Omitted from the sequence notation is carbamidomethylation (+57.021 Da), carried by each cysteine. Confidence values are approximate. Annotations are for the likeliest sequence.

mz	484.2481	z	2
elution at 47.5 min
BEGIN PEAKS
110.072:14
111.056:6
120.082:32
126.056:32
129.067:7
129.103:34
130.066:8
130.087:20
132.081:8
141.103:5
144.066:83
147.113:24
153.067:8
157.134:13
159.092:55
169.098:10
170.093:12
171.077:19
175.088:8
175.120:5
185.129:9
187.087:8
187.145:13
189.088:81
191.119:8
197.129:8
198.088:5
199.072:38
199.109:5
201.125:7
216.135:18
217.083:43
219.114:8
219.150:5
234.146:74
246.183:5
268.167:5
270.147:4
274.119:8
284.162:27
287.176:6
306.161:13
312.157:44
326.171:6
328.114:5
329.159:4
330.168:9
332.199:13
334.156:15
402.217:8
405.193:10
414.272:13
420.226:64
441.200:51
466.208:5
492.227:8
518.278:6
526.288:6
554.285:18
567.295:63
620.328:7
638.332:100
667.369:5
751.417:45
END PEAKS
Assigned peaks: 147.113 -> y1 +K; 234.146 -> y2 +S; 420.226 -> y3 +W; 567.295 -> y4 +F; 638.332 -> y5 +A; 751.417 -> y6 +L; 217.083 -> b2 +DT; 330.168 -> b3 +L; 129.103 -> y1-H2O; 130.087 -> y1-NH3; 216.135 -> y2-H2O; 402.217 -> y3-H2O; 620.328 -> y5-H2O; 199.072 -> b2-H2O; 312.157 -> b3-H2O; 189.088 -> a2; 157.134 -> int(LA-CO); 185.129 -> int(LA); 191.119 -> int(AF-CO); 219.114 -> int(AF); 274.119 -> int(WS); 306.161 -> int(FW-CO); 332.199 -> int(LAF); 334.156 -> int(FW); 405.193 -> int(AFW); 492.227 -> int(AFWS); 518.278 -> int(LAFW); 120.082 -> imm(F); 159.092 -> imm(W)
Top hit: DTLAFWSK (confidence 0.99)
Chemical formula: C46H66N10O13
Calculated mass: 966.4811 Da
Share of listed intensity explained: 67%
Protein: Vitamin K-dependent protein C (PROC, P04070)
Position in protein: 78-85
Observed mass: 966.482 Da

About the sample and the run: The sample was taken from Homo sapiens. These are HCD spectra.